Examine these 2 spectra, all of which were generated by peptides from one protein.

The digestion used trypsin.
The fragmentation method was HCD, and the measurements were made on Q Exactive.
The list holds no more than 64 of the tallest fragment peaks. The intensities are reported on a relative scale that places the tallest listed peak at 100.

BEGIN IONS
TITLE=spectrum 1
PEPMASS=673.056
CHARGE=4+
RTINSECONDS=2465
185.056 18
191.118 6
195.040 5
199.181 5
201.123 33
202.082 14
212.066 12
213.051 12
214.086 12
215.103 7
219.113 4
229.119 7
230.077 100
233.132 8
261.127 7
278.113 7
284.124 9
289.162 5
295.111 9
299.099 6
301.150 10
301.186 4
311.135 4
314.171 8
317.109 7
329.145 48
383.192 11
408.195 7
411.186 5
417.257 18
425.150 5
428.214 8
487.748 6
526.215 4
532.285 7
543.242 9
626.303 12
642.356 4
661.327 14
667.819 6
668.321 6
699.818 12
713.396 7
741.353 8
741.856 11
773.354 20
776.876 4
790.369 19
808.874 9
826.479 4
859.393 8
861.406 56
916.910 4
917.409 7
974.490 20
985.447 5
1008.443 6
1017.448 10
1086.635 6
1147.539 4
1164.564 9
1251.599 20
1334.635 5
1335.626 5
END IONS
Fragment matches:
m/z 289.162: y2 +NR
m/z 417.257: y3 +K
m/z 532.285: y4 +D
m/z 661.327: y5 +E
m/z 790.369: y6 +E
m/z 861.406: y7 +A
m/z 974.490: y8 +I
m/z 487.748: y8++
m/z 1164.564: y9 +W[Trp->Kynurenin]
m/z 1251.599: y10 +S
m/z 626.303: y10++
m/z 699.818: y11++ +M[Oxidation]
m/z 773.354: y12++ +F
m/z 808.874: y13++ +A
m/z 859.393: y14++ +T
m/z 916.910: y15++ +D
m/z 1017.448: y18++ +GGS
m/z 230.077: b2 +DN
m/z 329.145: b3 +V
m/z 428.214: b4 +V
m/z 543.242: b5 +D
m/z 1147.539: y9-NH3
m/z 1334.635: y11-CH4SO
m/z 667.819: y11-CH4SO++
m/z 741.353: y12-CH4SO++
m/z 776.876: y13-CH4SO++
m/z 985.447: y18-CH4SO++
m/z 1008.443: y18-H2O++
m/z 212.066: b2-H2O
m/z 213.051: b2-NH3
m/z 311.135: b3-H2O
m/z 411.186: b4-NH3
m/z 526.215: b5-NH3
m/z 202.082: a2
m/z 301.150: a3
m/z 191.118: internal AF-CO
m/z 201.123: internal DI-CO
m/z 215.103: internal VD
m/z 219.113: internal AF
m/z 229.119: internal DI
m/z 278.113: internal SW[Trp->Kynurenin]
m/z 295.111: internal FM[Oxidation]
m/z 314.171: internal VVD
m/z 317.109: internal GGSD
m/z 425.150: internal M[Oxidation]SW[Trp->Kynurenin]
m/z 668.321: y11-CH4SO++ M+1
m/z 741.856: y12-CH4SO++ M+1
m/z 917.409: y15++ M+1
Putative IDs:
  DNVVDIGGSDTAFM[Oxidation]SW[Trp->Kynurenin]IAEEDKNR: fairly high

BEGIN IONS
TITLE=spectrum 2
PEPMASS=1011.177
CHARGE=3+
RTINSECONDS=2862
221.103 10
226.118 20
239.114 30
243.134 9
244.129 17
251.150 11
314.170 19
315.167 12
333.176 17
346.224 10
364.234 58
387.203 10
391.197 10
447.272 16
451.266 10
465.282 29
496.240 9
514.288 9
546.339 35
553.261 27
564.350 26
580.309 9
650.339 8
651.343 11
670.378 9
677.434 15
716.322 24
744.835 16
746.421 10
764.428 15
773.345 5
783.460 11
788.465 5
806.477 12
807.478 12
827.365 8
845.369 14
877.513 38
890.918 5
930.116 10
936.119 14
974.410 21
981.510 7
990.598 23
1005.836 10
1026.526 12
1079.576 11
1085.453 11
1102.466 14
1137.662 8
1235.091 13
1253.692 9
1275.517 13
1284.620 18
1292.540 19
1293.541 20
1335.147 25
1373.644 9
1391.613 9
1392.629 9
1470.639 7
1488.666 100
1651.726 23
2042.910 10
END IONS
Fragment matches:
m/z 333.176: y3 +EGK
m/z 496.240: y4 +Y
m/z 553.261: y5 +G
m/z 716.322: y6 +Y
m/z 845.369: y7 +E
m/z 974.410: y8 +E
m/z 1102.466: y9 +Q
m/z 1292.540: y10 +W[Trp->Kynurenin]
m/z 1391.613: y11 +V
m/z 1488.666: y12 +P
m/z 744.835: y12++
m/z 1651.726: y13 +Y
m/z 364.234: b3 +ILH
m/z 465.282: b4 +T
m/z 564.350: b5 +V
m/z 677.434: b6 +I
m/z 806.477: b7 +E
m/z 877.513: b8 +A
m/z 990.598: b9 +I
m/z 1137.662: b10 +F
m/z 315.167: y3-H2O
m/z 1275.517: y10-NH3
m/z 346.224: b3-H2O
m/z 447.272: b4-H2O
m/z 546.339: b5-H2O
m/z 788.465: b7-H2O
m/z 221.103: internal HT-H2O
m/z 239.114: internal HT
m/z 243.134: internal IE
m/z 244.129: internal DK
m/z 251.150: internal LH
m/z 314.170: internal IEA
m/z 387.203: internal PVW[Trp->Kynurenin]
m/z 391.197: internal FDK
m/z 451.266: internal LHTV
m/z 773.345: internal PVW[Trp->Kynurenin]QEE
m/z 807.478: b7 M+1
m/z 1293.541: y10 M+1
m/z 1392.629: y11 M+1
Putative IDs:
  ILHTVIEAIFDKYPVW[Trp->Kynurenin]QEEYGYEGK: fairly high

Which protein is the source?
DUF6985 domain-containing protein (Cthe_2046, A3DH24, Acetivibrio thermocellus).

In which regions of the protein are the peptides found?
ILHTVIEAIFDKYPVWQEEYGYEGK (62-86), DNVVDIGGSDTAFMSWIAEEDKNR (144-167).

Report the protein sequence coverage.
29% of the sequence (49 out of 170 residues).